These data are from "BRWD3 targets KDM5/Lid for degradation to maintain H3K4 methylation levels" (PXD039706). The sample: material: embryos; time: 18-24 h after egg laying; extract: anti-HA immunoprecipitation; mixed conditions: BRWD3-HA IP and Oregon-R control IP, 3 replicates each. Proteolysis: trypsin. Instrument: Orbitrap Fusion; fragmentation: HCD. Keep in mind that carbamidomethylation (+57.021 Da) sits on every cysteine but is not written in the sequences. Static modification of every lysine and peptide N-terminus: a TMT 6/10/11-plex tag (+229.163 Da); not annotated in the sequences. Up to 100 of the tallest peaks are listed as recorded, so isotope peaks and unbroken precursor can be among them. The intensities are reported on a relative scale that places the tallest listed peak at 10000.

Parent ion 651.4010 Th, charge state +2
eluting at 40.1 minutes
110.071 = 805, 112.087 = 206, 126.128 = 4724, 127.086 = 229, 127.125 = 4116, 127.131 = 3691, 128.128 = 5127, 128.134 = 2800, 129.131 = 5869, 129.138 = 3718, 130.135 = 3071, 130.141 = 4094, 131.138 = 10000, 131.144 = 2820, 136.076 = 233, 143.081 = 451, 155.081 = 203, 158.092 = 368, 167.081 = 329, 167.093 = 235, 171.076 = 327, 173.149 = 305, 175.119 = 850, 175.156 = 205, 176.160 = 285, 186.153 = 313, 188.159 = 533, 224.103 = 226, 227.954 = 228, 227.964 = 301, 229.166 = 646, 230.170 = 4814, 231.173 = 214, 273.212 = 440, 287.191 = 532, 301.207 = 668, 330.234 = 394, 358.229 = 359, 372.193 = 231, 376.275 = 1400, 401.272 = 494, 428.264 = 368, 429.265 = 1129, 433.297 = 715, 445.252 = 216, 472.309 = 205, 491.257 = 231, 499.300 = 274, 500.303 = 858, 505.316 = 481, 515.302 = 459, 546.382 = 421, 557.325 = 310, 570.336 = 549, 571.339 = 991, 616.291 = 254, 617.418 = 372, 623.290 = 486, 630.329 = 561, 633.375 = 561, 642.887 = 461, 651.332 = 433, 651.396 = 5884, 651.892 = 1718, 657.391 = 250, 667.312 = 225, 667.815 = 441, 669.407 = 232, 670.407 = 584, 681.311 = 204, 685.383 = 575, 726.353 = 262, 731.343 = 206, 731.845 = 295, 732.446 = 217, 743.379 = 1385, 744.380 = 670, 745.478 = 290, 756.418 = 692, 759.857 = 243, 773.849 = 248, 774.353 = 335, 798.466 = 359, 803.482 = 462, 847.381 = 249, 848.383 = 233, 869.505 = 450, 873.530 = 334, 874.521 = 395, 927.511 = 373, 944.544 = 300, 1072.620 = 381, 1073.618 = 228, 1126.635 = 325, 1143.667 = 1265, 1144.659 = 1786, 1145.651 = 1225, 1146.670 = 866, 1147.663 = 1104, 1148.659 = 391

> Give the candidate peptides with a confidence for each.
AQQQALGK [confident, 99%]

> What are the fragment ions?
376.275 [y1], 433.297 [y2], 546.382 [y3], 617.418 [y4], 745.478 [y5], 873.530 [y6], 301.207 [b1], 429.265 [b2], 557.325 [b3], 685.383 [b4], 756.418 [b5], 869.505 [b6], 273.212 [a1], 401.272 [a2], 657.391 [a4], 642.887 [prec-NH3(2+)], 651.396 [prec(2+)], 230.170 [intact tag], 126.128 [reporter ion], 127.125 [reporter ion], 127.131 [reporter ion], 128.128 [reporter ion], 128.134 [reporter ion], 129.131 [reporter ion], 129.138 [reporter ion], 130.135 [reporter ion], 130.141 [reporter ion], 131.138 [reporter ion], 131.144 [reporter ion], 231.173 [intact tag 13C], 651.892 [prec(2+) 13C]

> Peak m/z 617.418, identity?
The signal at m/z 617.418 corresponds to y4, namely the last 4 residues (ALGK), charge 1+.

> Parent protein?
Myosin heavy chain 95F (jar, Q01989), residues 1053 to 1060.

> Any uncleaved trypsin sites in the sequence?
None present.